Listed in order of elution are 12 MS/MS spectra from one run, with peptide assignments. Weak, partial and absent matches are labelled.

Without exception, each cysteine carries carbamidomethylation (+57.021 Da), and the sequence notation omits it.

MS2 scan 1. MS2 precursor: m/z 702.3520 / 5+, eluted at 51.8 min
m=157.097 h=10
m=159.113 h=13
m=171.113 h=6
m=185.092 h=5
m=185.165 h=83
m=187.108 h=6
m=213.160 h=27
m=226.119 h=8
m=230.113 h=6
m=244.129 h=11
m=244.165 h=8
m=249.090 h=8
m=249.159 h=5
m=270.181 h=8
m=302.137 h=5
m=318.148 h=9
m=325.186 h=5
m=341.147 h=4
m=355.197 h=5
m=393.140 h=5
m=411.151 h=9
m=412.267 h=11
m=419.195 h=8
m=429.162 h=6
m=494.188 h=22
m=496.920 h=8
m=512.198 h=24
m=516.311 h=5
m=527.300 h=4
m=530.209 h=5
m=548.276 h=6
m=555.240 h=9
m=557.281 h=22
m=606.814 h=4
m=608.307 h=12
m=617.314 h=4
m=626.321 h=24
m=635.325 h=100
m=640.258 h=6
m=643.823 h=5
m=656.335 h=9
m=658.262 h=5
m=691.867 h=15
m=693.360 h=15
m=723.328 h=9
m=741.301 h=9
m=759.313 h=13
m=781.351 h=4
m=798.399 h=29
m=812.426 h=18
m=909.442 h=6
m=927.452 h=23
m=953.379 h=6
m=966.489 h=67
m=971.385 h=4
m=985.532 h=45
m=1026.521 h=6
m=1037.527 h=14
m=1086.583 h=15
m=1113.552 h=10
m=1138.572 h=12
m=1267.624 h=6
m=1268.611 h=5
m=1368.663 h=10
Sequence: unassigned
A peptide near this m/z would explain some peaks: VAM(ox)TPDSAVQLQK (2+), giving b2 at 171.11 | b3 at 318.15 | b4 at 419.20 | y4 at 516.31 | y9 at 985.53 | y10 at 1086.58

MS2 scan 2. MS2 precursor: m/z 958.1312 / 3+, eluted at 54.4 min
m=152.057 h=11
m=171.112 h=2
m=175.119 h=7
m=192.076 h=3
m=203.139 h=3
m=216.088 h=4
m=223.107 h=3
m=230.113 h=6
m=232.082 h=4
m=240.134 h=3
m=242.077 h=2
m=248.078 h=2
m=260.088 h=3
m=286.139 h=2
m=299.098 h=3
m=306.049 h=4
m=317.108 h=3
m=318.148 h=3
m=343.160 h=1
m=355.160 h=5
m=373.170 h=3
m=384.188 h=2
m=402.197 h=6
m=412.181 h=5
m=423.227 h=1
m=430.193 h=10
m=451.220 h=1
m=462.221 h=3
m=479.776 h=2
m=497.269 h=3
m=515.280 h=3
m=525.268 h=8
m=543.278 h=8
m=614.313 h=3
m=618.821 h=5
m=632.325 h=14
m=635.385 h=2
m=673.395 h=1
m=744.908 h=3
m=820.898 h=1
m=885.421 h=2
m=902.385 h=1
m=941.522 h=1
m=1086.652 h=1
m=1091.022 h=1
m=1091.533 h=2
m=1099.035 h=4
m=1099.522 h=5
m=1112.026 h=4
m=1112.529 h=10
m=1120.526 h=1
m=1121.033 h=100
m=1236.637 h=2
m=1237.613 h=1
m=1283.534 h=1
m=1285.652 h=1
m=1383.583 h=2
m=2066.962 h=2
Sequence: no reliable match

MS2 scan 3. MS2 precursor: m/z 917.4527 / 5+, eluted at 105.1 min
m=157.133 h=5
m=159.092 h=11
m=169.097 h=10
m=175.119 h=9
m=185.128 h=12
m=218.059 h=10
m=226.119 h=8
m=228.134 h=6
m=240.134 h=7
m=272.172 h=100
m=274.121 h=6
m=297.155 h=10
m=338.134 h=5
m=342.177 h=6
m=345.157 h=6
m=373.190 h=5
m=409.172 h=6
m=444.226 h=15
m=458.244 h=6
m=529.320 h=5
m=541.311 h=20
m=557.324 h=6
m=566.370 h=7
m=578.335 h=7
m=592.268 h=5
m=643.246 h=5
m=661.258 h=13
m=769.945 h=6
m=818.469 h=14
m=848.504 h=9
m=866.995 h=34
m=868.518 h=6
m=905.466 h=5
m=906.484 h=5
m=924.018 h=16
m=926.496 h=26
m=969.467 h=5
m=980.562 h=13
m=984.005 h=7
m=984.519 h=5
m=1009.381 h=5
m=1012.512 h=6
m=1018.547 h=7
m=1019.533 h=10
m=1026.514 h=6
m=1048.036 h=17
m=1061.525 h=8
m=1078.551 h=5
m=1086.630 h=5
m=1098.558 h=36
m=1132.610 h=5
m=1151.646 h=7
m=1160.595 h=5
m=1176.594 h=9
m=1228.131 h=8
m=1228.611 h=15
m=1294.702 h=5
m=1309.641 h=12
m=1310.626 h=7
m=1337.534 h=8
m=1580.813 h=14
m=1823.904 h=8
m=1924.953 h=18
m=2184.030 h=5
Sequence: no confident match

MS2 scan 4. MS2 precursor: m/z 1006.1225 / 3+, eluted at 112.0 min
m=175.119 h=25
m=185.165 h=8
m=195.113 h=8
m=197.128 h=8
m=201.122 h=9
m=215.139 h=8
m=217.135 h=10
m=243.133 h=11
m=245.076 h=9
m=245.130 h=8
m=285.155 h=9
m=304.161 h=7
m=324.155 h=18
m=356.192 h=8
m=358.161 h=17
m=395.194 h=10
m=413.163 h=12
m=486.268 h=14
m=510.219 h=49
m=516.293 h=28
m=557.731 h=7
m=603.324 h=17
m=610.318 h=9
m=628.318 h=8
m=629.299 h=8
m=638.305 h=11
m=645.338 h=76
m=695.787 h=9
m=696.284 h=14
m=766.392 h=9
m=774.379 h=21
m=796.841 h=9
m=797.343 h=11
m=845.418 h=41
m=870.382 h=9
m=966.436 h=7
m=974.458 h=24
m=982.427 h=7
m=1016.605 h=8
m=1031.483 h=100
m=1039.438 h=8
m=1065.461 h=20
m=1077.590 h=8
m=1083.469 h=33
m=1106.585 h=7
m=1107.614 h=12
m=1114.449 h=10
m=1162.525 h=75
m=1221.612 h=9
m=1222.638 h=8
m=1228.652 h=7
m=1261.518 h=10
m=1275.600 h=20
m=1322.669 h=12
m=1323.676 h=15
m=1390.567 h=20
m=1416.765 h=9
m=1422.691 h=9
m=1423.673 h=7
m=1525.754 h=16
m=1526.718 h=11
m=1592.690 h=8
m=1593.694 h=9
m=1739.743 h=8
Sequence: no reliable match
A peptide near this m/z would explain some peaks: VLQCHPSCTPPEADFLMGEAEPMLER (3+), giving y1 at 175.12 | y2 at 304.16 | b5 at 638.31 | y5 at 645.34 | y6 at 774.38 | y7 at 845.42 | y8 at 974.46 | b8 at 982.43 | y9 at 1031.48 | b9 at 1083.47 | y10 at 1162.53 | y11 at 1275.60 | b14 at 1592.69 | b15 at 1739.74

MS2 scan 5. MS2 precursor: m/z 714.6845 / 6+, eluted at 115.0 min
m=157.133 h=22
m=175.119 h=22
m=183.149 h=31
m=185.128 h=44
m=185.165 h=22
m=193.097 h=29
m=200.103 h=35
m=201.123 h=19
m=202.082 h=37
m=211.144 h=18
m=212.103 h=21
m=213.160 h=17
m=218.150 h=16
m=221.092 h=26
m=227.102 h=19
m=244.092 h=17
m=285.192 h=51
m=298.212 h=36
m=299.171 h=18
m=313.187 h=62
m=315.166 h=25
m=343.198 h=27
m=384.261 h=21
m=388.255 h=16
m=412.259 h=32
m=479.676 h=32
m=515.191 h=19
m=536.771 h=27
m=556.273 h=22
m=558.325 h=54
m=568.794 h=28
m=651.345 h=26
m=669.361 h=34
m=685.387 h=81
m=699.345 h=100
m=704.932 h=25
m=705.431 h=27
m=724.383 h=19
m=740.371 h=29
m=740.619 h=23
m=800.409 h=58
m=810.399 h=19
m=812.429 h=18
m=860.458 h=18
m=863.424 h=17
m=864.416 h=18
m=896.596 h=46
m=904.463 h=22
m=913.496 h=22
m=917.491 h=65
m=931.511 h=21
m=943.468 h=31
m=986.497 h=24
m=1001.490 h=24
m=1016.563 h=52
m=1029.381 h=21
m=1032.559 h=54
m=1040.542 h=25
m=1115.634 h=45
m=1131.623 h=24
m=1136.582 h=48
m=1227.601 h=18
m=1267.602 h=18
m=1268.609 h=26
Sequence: unidentified

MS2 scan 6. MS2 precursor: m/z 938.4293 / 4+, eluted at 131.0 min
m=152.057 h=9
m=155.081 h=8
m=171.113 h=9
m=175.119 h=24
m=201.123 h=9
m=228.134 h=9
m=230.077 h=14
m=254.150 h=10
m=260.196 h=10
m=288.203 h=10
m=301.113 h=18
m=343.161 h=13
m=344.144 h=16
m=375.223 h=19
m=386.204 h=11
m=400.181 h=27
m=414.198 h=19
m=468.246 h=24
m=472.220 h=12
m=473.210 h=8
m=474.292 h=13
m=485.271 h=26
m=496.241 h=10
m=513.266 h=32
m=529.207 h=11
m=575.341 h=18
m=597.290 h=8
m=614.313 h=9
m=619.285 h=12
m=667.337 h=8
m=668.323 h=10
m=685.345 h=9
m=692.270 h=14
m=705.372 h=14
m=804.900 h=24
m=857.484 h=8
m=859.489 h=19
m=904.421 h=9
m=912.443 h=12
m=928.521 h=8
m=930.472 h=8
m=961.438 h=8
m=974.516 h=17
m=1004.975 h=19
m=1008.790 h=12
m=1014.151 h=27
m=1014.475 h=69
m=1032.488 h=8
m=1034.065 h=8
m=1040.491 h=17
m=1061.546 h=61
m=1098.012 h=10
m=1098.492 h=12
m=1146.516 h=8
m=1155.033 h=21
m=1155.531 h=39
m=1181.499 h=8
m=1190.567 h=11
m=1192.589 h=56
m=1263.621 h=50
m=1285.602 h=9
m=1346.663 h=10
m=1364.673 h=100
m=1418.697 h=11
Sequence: no confident match
A peptide near this m/z would explain some peaks: VADNITAMSDGNLTVDLK (2+), giving b2 at 171.11 | y2 at 260.20 | y3 at 375.22 | b4 at 400.18 | y4 at 474.29 | b5 at 513.27 | y5 at 575.34 | b6 at 614.31 | y8 at 859.49 | y9 at 974.52 | y10 at 1061.55 | y11 at 1192.59 | y12 at 1263.62 | y13 at 1364.67

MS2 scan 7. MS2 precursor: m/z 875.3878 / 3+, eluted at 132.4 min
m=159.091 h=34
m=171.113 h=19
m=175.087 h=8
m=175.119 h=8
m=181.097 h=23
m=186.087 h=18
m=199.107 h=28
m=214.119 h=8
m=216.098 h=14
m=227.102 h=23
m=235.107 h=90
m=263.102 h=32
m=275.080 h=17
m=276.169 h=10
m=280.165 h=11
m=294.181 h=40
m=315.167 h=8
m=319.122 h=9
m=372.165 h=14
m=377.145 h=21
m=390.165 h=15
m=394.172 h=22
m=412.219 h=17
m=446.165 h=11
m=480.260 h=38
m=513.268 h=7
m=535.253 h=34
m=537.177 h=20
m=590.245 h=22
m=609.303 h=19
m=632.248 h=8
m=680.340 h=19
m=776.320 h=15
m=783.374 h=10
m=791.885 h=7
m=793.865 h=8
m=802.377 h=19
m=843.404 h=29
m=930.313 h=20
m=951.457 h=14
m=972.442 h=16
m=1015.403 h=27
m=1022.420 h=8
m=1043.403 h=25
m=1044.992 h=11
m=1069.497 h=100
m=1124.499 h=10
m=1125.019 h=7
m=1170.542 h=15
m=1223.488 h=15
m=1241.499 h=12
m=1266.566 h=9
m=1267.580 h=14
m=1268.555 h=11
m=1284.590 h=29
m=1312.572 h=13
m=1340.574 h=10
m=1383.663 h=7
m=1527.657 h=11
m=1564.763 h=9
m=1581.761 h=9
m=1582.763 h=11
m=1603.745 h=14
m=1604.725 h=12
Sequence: no peptide assigned

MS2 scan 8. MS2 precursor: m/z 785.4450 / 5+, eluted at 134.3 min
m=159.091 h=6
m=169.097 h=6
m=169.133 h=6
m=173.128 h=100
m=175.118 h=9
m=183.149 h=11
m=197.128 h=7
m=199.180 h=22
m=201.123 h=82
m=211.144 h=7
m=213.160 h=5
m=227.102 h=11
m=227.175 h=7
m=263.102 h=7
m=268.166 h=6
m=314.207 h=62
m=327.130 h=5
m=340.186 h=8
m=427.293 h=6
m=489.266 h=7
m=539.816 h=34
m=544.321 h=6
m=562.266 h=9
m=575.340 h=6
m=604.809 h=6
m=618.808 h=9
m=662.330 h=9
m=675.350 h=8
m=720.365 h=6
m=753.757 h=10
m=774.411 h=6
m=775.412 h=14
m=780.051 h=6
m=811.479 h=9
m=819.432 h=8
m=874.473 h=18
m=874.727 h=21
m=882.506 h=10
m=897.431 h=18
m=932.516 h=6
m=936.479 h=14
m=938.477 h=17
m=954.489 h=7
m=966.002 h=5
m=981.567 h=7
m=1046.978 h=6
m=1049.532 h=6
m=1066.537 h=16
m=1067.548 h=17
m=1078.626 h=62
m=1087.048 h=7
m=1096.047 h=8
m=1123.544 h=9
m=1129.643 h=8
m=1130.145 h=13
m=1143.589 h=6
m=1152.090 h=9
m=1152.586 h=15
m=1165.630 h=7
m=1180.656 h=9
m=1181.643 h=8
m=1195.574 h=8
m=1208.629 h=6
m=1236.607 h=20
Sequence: unidentified
A peptide near this m/z would explain some peaks: TVLIPAENEKDLPEIPDNVKEGLTIIPVAHVSEVLK (5+), giving b2 at 201.12 | b3 at 314.21 | b4 at 427.29 | y5 at 575.34 | y8 at 882.51 | y9 at 981.57 | y10 at 1078.63

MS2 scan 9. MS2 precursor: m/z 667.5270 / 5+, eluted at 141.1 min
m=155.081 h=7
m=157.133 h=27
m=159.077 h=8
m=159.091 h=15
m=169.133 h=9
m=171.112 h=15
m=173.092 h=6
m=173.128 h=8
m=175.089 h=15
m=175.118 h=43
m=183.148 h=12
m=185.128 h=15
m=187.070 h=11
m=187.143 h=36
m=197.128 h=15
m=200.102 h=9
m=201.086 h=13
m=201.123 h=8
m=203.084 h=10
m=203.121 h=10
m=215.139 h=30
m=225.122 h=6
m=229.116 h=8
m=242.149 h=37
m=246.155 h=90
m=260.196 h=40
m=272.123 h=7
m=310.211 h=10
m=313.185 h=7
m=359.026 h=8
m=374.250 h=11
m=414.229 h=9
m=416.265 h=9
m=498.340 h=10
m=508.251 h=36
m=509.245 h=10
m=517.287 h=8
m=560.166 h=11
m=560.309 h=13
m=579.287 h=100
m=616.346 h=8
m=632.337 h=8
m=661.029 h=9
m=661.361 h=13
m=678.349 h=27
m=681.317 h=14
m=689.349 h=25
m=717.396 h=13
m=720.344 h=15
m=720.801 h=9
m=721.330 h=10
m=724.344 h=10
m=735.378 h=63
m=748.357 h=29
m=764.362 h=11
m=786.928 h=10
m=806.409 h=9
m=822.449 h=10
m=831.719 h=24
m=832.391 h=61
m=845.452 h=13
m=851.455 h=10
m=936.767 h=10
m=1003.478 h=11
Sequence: not identified

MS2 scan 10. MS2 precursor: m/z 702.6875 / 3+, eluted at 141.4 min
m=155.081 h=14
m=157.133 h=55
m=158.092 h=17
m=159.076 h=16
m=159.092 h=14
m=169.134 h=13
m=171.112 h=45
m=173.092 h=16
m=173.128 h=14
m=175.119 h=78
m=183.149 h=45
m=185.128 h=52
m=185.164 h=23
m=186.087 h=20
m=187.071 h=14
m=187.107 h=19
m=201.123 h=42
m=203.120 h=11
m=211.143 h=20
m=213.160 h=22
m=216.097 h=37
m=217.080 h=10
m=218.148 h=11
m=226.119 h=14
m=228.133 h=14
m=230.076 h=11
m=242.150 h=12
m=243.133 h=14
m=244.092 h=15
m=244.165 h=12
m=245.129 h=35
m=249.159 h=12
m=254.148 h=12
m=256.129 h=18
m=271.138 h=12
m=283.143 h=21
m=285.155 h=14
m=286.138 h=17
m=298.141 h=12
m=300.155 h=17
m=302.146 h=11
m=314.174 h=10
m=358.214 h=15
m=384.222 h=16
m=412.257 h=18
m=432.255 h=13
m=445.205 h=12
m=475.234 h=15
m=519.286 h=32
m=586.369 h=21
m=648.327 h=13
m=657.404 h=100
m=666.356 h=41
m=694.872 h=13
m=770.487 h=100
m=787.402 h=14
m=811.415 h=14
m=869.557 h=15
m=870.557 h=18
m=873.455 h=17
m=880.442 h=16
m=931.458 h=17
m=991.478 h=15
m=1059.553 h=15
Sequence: none found

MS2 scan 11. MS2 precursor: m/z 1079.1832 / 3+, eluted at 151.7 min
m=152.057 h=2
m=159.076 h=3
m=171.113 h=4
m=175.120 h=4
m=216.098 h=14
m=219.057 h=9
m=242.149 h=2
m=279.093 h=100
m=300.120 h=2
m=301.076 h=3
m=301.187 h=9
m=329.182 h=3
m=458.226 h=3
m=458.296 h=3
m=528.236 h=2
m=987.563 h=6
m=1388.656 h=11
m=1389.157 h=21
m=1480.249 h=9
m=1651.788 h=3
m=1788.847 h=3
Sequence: unassigned

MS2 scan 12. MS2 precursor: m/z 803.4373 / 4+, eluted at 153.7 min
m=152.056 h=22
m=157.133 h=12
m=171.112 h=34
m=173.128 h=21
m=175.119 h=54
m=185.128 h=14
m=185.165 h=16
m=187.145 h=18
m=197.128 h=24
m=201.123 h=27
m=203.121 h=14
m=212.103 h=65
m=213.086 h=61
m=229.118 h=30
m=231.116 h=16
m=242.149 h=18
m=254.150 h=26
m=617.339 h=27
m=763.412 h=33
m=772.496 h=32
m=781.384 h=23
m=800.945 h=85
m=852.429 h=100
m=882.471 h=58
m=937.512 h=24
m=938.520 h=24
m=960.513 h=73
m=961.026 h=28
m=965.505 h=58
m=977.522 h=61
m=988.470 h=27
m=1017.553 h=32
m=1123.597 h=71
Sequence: unknown

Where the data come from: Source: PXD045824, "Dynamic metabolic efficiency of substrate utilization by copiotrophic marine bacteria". Species in the dataset: Alteromonas macleodii and Ruegeria pomeroyi DSS-3. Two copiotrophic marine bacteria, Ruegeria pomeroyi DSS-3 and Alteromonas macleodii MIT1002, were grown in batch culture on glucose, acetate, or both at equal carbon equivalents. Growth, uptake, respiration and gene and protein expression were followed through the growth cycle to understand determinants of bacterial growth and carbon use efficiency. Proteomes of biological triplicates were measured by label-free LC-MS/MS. Recorded for this sample: strain: DSS-3; material: cells; medium: glucose + acetate. Enzyme: trypsin. The instrument used was Orbitrap Fusion.